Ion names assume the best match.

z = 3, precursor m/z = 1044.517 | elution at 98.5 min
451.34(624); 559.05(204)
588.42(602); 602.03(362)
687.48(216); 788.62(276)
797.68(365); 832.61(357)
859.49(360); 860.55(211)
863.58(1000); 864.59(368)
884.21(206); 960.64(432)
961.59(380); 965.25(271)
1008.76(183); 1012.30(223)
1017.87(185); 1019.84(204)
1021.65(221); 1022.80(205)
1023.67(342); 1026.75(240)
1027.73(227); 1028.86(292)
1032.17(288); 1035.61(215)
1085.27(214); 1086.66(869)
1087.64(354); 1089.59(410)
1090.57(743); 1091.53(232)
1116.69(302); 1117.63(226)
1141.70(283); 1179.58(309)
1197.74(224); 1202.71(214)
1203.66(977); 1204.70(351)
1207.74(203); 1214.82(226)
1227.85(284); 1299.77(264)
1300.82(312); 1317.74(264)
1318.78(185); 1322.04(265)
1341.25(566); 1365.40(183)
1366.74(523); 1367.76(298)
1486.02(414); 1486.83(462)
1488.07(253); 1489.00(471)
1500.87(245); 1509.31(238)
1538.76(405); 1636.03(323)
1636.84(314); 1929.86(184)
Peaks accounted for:
mz,ion
451.34,y1 +K[TMTpro]
687.48,y3 +VH
859.49,y5 +GD
960.64,y6 +T
1089.59,y7 +E
1202.71,y8 +L
602.03,y8^2
1317.74,y9 +D
797.68,y11^2 +FE
965.25,y14^2 +YGD
1021.65,y15^2 +L
832.61,b5
1090.57,b7 +EE
1203.66,b8 +L
1366.74,b9 +Y
1538.76,b11 +GD
1929.86,b14 +FED
1086.66,b16^2 +LE
1341.25,b21^2
788.62,y11-H2O^2
1141.70,y17-H2O^2
588.42,y2 or b3
1299.77,y9-H2O or y20-NH3^2
860.55,y5 13C
1091.53,b7 13C
1204.70,b8 13C
1318.78,y9 13C
1367.76,b9 13C
Best hit: [TMTpro]-VLAEDEELYGDFEDLETGDVHK[TMTpro]
Match confidence: 99%
Intensity explained: 51%
Cleavages seen: 12 of 21
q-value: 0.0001
Protein: Ribosome biogenesis protein BMS1 homolog (BMS1, Q14692)
Residues: 772-793
Species: Homo sapiens
Neutral mass: 3130.529 Da
Order taken from the database: V1-D5, G10-D11, F12-E13, G18-D19, V20-H21

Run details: The origin of the sample is Homo sapiens. Sample details: strain: HEK293T; material: cultured cells; extract: AHA-labelled newly synthesized proteins, streptavidin enrichment. The digesting enzyme was trypsin. MS instrument: Orbitrap Fusion Lumos | fragmentation: CID. The fragment scans are low resolution (about ±0.5 m/z).